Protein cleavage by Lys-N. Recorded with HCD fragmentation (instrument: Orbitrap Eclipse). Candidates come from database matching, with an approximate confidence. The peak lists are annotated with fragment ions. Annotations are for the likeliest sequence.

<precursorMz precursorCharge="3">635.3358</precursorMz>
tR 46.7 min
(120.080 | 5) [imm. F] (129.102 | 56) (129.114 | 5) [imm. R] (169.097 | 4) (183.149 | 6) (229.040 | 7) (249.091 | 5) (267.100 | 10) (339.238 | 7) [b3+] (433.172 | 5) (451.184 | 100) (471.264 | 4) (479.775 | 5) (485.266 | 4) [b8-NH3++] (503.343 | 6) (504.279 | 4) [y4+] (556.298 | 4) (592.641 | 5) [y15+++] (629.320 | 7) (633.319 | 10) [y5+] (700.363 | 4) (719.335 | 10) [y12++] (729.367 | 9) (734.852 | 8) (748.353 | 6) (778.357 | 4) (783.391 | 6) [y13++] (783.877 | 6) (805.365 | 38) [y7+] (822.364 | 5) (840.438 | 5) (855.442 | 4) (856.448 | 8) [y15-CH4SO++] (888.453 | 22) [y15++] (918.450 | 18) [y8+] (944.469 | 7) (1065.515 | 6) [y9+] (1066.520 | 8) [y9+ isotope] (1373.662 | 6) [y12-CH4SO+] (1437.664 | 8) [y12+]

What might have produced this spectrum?
#1 KPIKPM(+15.99)QFLGDEETVR, probability 99%